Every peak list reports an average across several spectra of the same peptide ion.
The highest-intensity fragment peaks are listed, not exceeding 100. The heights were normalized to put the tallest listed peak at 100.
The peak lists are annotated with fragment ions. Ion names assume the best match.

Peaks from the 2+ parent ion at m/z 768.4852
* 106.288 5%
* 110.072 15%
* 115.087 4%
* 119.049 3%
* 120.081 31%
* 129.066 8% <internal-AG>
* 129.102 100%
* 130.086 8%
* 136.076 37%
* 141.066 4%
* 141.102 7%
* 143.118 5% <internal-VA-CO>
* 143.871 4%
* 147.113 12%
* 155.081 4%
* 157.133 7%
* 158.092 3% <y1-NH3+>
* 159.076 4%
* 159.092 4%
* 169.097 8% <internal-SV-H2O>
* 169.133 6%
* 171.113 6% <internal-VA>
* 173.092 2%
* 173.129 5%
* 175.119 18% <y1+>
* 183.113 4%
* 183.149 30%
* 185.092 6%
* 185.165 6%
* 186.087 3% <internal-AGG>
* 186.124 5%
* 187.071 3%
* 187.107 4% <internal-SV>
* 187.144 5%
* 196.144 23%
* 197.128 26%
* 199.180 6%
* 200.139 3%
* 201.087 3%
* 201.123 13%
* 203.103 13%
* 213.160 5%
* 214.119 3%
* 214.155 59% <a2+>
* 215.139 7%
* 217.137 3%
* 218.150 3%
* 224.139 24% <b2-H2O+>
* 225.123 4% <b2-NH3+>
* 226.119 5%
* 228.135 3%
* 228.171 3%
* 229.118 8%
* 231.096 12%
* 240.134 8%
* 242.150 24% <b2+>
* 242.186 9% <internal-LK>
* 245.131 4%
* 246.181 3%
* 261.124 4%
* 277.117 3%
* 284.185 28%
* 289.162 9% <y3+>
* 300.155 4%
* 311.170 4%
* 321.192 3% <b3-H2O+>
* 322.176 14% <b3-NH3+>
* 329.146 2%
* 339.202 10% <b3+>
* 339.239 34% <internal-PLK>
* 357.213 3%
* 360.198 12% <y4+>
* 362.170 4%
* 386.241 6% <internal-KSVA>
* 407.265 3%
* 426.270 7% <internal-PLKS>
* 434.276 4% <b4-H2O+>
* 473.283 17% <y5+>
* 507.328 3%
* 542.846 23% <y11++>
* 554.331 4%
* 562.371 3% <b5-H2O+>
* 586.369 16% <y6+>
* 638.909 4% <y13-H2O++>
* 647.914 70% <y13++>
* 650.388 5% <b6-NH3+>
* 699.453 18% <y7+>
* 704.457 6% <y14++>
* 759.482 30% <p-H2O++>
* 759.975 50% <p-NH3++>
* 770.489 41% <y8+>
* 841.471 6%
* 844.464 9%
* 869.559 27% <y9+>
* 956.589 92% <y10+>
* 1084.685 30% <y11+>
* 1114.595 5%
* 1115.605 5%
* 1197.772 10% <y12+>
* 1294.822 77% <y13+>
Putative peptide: QLPLKSVALILAGGR
Assignment confidence: almost certain, 99%
PTMs: none | Calculated mass: 1534.9559 Da | Intensity explained: 59% | Bond coverage: 13 of 14 | Protein match: Glucose-1-phosphate adenylyltransferase (glgC, P0A6V1) | Residues: 15-29 | Species: Escherichia coli | Order taken from the database: none

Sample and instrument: Organism: Escherichia coli. Tandem mass spectra were obtained by HCD.